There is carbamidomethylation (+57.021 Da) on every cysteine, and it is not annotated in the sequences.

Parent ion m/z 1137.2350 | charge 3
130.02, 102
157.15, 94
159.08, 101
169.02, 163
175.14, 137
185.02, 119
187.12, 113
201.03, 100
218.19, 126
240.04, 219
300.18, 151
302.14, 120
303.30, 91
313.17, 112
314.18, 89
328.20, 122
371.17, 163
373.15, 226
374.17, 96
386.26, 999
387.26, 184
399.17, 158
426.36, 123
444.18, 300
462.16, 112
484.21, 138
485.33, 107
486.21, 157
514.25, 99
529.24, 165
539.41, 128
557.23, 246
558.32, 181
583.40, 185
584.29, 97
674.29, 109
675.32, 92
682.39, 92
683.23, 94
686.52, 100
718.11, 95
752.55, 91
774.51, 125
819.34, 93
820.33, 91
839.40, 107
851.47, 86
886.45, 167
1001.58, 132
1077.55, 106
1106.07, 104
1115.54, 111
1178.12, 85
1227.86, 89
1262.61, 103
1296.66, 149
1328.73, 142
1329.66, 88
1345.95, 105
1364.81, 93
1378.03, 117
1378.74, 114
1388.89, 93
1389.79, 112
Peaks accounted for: y1 175.14 | y4 374.17 | y7 674.29 | y9 886.45 | y10 1001.58 | y12 1227.86 | y13 1364.81 | y26^2 1378.03 | b4 373.15 | b5 444.18 | b6 557.23 | b24^2 1262.61 | y1-H2O 157.15 | b3-H2O 240.04 | a6 529.24
Candidate: AADDALVVDTSDM[Oxidation]DQAQVIAHLLDLVTAQAGAR (90%)
Mods: oxidation on M13; Formula: C143H237N41O53S; Monoisotopic mass: 3408.6831 Da; Precursor error: +0.0 ppm; Bond coverage: 11 of 32; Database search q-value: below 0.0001; Protein match: Cytidylate kinase (cmk, A0QYQ0); Position in protein: 195-227; Precursor neutral mass: 3408.683 Da; Residues the ladder does not order: A1-D4, V8-A20, L25-V26, T27-Q29, A30-A32

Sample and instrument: The sample is from Mycolicibacterium smegmatis. Sample details: material: whole cells; medium: Middlebrook 7H9; time: mid-exponential phase (OD600 0.8); genotype: nagA deletion mutant. The proteins were cleaved with trypsin. Note that the instrument was Orbitrap Fusion. Fragment masses are of low resolution, good to about 0.5 m/z.